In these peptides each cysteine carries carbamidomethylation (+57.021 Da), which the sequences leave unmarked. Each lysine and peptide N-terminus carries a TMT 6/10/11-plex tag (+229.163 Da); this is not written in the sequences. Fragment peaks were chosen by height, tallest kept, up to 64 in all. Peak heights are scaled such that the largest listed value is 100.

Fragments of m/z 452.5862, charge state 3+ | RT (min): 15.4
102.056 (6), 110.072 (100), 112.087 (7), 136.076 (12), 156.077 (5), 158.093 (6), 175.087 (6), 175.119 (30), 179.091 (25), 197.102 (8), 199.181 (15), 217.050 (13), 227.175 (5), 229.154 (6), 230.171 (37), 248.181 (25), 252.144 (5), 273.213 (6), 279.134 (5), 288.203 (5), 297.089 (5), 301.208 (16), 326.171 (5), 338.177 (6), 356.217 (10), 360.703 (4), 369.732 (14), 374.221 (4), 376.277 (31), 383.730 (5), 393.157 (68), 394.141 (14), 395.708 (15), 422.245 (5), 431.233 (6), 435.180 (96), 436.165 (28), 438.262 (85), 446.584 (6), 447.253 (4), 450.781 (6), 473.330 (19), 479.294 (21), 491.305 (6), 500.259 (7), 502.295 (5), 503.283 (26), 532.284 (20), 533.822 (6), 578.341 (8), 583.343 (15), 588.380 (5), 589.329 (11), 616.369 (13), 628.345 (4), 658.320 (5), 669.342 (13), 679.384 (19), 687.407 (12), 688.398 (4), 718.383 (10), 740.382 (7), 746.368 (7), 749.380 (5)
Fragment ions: immonium H 110.072, tag ion 230.171, y1 175.119, b2 503.283, y4 532.284, b1 301.208, b3 616.369, y5 669.342, b4 687.407, y6 740.382, immonium R-NH3 112.087, y1-NH3 158.093, p-H2O 3+ 446.584, a1 273.213, y3 431.233, a3 588.380, y5-H2O 2+ 326.171
Proposed peptide: AW[+15.9949]IAHTQQR (very likely, 90%)
Mods: oxidation on W2; Formula: C57[13C]4H95N18[15N]O16; Calculated monoisotopic mass: 1354.7309 Da; Precursor error: +4.3 ppm; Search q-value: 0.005

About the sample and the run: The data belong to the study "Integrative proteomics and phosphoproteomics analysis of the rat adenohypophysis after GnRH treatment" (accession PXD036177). Organism(s): Rattus norvegicus. Conditions of this sample: material: adenohypophysis; multiplexed conditions: negative control and GnRH (gonadorelin) treated. Proteolytic enzyme: trypsin. Instrument used: Q Exactive HF. Fragmentation used: HCD.